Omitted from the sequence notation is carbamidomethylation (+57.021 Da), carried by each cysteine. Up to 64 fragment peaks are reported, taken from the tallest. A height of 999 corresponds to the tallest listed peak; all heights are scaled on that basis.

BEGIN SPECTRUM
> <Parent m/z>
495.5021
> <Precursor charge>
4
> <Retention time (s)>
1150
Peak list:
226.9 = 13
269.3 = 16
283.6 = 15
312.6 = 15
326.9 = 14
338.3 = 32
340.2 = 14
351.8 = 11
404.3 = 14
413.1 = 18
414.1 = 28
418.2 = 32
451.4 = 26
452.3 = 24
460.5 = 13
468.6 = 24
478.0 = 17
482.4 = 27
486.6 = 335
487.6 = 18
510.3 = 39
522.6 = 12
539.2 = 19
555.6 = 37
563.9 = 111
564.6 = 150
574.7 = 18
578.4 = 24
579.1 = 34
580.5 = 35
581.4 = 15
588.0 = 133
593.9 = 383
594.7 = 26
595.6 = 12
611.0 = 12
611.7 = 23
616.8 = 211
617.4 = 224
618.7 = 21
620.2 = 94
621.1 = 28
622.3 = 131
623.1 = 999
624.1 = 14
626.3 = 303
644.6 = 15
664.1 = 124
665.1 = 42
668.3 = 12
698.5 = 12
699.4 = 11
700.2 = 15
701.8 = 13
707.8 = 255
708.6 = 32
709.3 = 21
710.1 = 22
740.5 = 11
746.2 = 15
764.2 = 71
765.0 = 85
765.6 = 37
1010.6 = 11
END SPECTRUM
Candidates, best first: {"LSNHISSLFREDQ[+0.9840]IYR": "tentative", "LSN[+0.9840]HISSLFREDQIYR": "speculative"}
Fragment matches (first sequence): 338.3 [y2], 451.4 [y3], 564.6 [y8++], 578.4 [b10++], 580.5 [y4], 581.4 [y4 iso1], 593.9 [y14+++], 616.8 [y15-H2O+++], 623.1 [y15+++], 664.1 [y10++], 707.8 [y11++]

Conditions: Organism of origin: Homo sapiens. Sample details: strain: HEK293T; material: Flag-immunopurified G6PD from cells; genotype: wild-type G6PD; extract: in-gel trypsin digest of G6PD band. The digest was prepared with trypsin. For these measurements the instrument was LTQ Orbitrap and fragmentation was done by CID. Fragment masses are of low resolution, good to about 0.5 m/z.